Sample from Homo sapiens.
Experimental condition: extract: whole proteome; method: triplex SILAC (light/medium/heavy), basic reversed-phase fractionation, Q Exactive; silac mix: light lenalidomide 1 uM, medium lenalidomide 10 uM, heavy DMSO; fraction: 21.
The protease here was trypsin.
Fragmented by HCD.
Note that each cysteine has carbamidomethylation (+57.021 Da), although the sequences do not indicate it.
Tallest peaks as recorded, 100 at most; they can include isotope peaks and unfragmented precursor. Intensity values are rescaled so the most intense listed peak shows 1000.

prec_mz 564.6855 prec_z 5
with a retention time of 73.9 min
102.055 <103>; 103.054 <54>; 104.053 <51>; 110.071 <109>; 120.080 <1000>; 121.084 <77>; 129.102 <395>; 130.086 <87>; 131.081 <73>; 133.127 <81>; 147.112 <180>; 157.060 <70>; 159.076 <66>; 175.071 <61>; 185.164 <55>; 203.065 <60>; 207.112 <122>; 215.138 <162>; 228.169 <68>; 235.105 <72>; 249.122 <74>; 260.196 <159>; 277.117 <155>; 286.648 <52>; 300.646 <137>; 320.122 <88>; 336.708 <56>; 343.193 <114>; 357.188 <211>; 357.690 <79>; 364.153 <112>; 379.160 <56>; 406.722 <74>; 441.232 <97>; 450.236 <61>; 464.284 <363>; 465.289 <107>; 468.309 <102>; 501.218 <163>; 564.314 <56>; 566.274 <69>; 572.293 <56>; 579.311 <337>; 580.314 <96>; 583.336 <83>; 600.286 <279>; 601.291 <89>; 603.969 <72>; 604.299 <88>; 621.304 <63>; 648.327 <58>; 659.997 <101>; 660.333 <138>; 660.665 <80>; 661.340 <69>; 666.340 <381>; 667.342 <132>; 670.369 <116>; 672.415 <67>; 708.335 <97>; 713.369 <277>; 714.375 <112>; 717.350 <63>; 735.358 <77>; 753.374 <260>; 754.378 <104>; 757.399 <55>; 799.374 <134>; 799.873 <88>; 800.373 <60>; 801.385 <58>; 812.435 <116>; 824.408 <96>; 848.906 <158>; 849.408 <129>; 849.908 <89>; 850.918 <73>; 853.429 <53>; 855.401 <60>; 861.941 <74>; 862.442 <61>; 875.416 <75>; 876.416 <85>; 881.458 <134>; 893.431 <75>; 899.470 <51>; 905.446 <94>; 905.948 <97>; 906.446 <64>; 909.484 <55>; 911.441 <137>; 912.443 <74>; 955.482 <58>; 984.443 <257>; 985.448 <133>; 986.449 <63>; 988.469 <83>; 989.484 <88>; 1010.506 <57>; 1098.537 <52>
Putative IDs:
- VKDMFSFEIPEHHVIVSASSDGFIK - secure
Modifications: none
Calculated monoisotopic mass: 2818.4000 Da
From protein: p21-activated protein kinase-interacting protein 1 (PAK1IP1, Q9NWT1)
Protein positions: 248-272
Protein's organism: Homo sapiens
Order not fixed by the main ion series: V1-K2, M4-F5, P10-H13, G22-F23
Explained peaks:
102.055: immonium E
104.053: immonium M
110.071: immonium H
120.080: immonium F
121.084: immonium F isotope
129.102: y1-H2O
130.086: y1-NH3
131.081: internal SA-CO
147.112: y1
157.060: internal SS-H2O
159.076: internal SA
175.071: internal SS
203.065: internal SD
207.112: internal FS-CO
228.169: b2
235.105: internal FS
249.122: internal FE-CO
260.196: y2
277.117: internal FE
320.122: internal DGF
343.193: b3
464.284: y4
465.289: y4 isotope
501.218: internal PEHH
579.311: y5
580.314: y5 isotope
600.286: internal PEHHV
601.291: internal PEHHV isotope
603.969: b15^3
604.299: b15^3 isotope
621.304: b5
648.327: y6-H2O
666.340: y6
667.342: y6 isotope
708.335: b6
713.369: internal PEHHVI
714.375: internal PEHHVI isotope
735.358: y7-H2O
753.374: y7
754.378: y7 isotope
799.374: b13^2
799.873: b13^2 isotope
800.373: b13^2 2nd isotope
824.408: y8
848.906: b14^2
849.408: b14^2 isotope
849.908: b14^2 2nd isotope
855.401: b7
861.941: y16^2
862.442: y16^2 isotope
893.431: y9-H2O
905.446: b15^2
905.948: b15^2 isotope
906.446: b15^2 2nd isotope
909.484: y17-H2O^2
911.441: y9
912.443: y9 isotope
984.443: b8
985.448: b8 isotope
986.449: b8 2nd isotope
989.484: b17-H2O^2
1010.506: y10